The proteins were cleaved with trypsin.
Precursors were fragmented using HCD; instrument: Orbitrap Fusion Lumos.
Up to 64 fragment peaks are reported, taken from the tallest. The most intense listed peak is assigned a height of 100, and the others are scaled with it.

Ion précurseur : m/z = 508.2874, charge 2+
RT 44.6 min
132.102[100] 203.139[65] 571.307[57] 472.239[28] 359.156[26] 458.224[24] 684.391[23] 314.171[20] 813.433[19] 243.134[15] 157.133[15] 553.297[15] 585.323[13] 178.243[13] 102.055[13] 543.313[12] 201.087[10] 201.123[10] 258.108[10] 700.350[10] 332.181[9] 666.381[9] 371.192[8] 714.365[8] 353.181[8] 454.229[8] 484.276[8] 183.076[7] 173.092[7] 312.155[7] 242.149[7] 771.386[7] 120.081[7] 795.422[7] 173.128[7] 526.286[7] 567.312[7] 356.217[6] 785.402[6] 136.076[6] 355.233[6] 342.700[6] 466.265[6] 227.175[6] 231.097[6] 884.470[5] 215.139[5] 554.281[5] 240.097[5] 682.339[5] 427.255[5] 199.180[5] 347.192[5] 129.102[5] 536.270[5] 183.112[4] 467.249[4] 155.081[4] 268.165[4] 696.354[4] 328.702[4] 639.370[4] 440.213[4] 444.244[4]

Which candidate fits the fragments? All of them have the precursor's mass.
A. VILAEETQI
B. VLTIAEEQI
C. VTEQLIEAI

Option: C; peptide: VTEQLIEAI.

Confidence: 99%
Ions assigned:
132.102	y1
203.139	y2
332.181	y3
201.123	b2
458.224	b4
571.307	b5
684.391	b6
813.433	b7
884.470	b8
314.171	y3-18
427.255	y4-18
183.112	b2-18
312.155	b3-18
440.213	b4-18
553.297	b5-18
554.281	b5-17
666.381	b6-18
795.422	b7-18
173.128	a2
543.313	a5
173.092	internal-EA-28
183.076	internal-EA-18
199.180	internal-LI-28
201.087	internal-EA
215.139	internal-IE-28
227.175	internal-LI
231.097	internal-TE
240.097	internal-EQ-18
242.149	internal-QL
243.134	internal-IE
258.108	internal-EQ
353.181	internal-EQL-18
355.233	internal-QLI
356.217	internal-LIE
359.156	internal-TEQ
371.192	internal-EQL
472.239	internal-TEQL
484.276	internal-EQLI
102.055	imm. E